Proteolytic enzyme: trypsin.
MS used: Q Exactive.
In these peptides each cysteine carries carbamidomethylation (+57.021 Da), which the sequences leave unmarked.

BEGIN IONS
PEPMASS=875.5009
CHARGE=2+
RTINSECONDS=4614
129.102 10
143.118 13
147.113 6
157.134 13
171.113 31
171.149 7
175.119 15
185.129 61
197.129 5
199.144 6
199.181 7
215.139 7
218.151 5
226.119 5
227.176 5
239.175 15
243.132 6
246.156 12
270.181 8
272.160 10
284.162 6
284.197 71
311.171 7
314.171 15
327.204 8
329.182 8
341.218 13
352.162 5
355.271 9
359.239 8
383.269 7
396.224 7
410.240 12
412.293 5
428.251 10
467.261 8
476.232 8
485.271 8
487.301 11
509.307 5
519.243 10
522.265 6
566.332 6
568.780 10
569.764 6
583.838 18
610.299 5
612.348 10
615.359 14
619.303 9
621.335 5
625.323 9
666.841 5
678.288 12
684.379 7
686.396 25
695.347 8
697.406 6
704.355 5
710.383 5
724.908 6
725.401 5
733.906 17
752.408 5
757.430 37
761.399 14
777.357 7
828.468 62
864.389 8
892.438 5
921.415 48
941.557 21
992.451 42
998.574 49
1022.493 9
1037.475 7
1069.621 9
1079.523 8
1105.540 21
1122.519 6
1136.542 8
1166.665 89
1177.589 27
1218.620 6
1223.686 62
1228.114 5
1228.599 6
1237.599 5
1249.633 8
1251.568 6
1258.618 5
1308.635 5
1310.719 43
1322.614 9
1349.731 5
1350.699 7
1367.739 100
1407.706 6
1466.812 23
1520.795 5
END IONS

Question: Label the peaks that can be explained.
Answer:
ion	m/z
y1 +R	175.12
y2 +A	246.16
y3 +L	359.24
y4 +Q	487.30
y5 +Q	615.36
y6 +A	686.40
y7 +A	757.43
y8 +A	828.47
y9 +L	941.56
y10 +G	998.57
y11 +A	1069.62
y12 +P	1166.67
y12++	583.84
y13 +G	1223.69
y13++	612.35
y14 +S	1310.72
y15 +G	1367.74
y15++	684.38
y16 +V	1466.81
y16++	733.91
b2 +IA	185.13
b3 +V	284.20
b4 +V	383.27
y15-H2O	1349.73
y15-NH3	1350.70
y16-H2O++	724.91
y16-NH3++	725.40
b6-H2O	509.31
b7-H2O	566.33
a2	157.13
a4	355.27
internal VV-CO	171.15
internal VV	199.14
internal GPA	226.12
internal AVV	270.18
internal AVVG	327.20
internal PAGLA	410.24

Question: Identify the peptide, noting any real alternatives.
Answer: IAVVGSGPAGLAAAQQLAR
Confidence in the match: 0.99
Another precursor seems to contribute: VATPVNWRPGDDVIIAGSVSDEEAK/3 at m/z 875.78, with y1 147.11, b2 171.11, y2 218.15, b3 272.16, y4 476.23, y8 864.39, y9 921.42, y10 992.45, y11 1105.54, y12 1218.62, b12 1308.64, b13 1407.71, b14 1520.80